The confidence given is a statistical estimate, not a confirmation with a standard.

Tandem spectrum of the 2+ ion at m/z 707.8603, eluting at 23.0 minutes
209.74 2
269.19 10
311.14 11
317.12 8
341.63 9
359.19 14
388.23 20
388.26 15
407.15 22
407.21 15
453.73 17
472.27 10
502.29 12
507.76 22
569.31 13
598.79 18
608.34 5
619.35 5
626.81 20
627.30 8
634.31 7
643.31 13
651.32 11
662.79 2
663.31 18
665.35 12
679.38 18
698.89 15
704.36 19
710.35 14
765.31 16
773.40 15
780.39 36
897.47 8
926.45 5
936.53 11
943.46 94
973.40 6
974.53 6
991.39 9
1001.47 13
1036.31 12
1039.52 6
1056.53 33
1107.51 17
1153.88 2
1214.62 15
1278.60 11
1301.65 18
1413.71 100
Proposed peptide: ISSALYDYQLNK, probability 99%
Modifications: none; Formula: C64H99N15O21; Monoisotopic mass: 1413.7140 Da; Precursor error: -5.6 ppm; Matched intensity: 37%; Cleavages seen: 7 of 11; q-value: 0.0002
Fragment annotation: 359.19 b4, 407.15 int. DYQ, 472.27 b5, 502.29 y4, 598.79 y10-H2O++, 651.32 y11++, 665.35 y5, 780.39 y6, 943.46 y7, 1039.52 y8-NH3, 1056.53 y8, 1214.62 y10, 1301.65 y11

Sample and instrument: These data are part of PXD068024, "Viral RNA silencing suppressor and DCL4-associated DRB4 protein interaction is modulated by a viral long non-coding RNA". Sample from Nicotiana benthamiana. Agroinfiltrated leaves; biotin 200 µM for 6 h; RIPA lysis, desalting, streptavidin bead enrichment, on-bead trypsin digestion; nanoElute 2 with timsTOF Pro 2, DDA. Anti-Flag immunoprecipitation runs on Q Exactive Plus. Proteolysis was carried out with trypsin.